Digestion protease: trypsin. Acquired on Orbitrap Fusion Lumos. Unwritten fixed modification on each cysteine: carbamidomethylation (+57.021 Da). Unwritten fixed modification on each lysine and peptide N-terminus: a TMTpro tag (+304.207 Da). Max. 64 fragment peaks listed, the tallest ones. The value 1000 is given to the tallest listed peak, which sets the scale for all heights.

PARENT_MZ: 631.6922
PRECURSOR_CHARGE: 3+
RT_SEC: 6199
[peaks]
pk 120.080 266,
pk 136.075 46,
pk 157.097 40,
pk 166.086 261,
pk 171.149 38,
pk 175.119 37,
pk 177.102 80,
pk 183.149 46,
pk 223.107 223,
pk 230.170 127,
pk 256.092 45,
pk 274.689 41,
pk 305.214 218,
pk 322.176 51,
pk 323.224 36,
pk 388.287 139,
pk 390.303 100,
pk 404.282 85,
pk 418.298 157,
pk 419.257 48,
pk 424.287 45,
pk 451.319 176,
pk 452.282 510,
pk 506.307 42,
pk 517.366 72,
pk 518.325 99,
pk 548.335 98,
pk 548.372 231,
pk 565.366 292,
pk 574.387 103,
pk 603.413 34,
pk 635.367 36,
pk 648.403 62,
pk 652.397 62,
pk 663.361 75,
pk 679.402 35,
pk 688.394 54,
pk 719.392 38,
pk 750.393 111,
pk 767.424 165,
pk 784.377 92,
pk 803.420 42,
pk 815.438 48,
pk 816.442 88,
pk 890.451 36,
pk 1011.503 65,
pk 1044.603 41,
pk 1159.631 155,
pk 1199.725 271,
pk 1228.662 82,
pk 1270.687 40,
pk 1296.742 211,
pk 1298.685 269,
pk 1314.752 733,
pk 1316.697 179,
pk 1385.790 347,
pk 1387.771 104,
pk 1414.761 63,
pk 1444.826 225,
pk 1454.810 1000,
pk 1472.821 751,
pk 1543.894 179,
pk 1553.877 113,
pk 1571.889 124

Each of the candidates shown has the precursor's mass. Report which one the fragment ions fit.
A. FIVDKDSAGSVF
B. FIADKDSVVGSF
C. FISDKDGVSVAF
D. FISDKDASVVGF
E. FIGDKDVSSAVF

Candidate D, FISDKDASVVGF.

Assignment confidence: very high
Peak assignments: 166.086 y1 +F; 223.107 y2 +G; 322.176 y3 +V; 452.282 b1 +F; 565.366 b2 +I; 652.397 b3 +S; 767.424 b4 +D; 1199.725 b5 +K; 1314.752 b6 +D; 1385.790 b7 +A; 1472.821 b8 +S; 1571.889 b9 +V; 1296.742 b6-H2O; 1454.810 b8-H2O; 1553.877 b9-H2O; 424.287 a1; 1444.826 a8; 1543.894 a9; 157.097 internal VG; 548.335 internal DK; 635.367 internal SDK; 663.361 internal DKD; 750.393 internal SDKD; 120.080 imm(F); 305.214 cleaved tag